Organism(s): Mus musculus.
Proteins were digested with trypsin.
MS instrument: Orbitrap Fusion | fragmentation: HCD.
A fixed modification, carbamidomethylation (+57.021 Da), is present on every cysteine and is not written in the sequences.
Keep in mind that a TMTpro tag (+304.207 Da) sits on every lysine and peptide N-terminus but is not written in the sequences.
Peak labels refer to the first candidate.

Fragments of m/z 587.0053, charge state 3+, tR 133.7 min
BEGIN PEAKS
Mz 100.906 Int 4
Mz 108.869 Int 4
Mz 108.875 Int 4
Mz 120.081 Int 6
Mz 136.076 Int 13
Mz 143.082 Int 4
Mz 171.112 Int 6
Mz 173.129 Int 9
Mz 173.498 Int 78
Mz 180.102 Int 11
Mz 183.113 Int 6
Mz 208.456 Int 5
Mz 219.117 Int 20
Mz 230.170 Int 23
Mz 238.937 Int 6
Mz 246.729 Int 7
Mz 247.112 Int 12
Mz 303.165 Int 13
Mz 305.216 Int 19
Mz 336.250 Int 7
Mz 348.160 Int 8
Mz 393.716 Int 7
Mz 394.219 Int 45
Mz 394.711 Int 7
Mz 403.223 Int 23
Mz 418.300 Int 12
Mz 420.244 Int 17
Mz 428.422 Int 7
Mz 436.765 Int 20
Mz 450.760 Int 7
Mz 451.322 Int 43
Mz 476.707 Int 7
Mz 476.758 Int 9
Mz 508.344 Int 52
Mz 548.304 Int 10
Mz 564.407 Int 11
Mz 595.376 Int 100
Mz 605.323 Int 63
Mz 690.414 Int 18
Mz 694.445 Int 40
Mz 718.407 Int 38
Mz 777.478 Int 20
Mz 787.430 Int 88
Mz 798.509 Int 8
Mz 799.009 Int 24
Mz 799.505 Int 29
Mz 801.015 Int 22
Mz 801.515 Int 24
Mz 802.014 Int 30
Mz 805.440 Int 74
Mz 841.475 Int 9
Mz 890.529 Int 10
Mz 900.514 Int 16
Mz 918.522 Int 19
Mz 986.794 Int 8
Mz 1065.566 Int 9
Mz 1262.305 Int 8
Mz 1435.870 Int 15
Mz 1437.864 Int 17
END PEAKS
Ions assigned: 595.376 (y3), 787.430 (b5-H2O), 805.440 (b5), 605.323 (b3), 508.344 (y2), 451.322 (y1), 694.445 (y4), 718.407 (b4), 219.117 (int. M[Oxidation]V-CO), 777.478 (y5-CH4SO), 918.522 (b6), 305.216 (intact tag), 690.414 (a4), 420.244 (b1), 900.514 (b6-H2O), 247.112 (int. M[Oxidation]V), 548.304 (b2), 890.529 (a6), 841.475 (y5), 1065.566 (b7), 348.160 (int. SIM[Oxidation]), 171.112 (int. GL)
ID: DQGLSIM[Oxidation]VSGK (confidence 99%)
PTMs: oxidation on M7; Molecular formula: C63[13C]14H133N15[15N]4O24S; Explained intensity: 56%; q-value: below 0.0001; Source protein: Vigilin (Hdlbp, Q8VDJ3); Position in protein: 122-132; Species: Mus musculus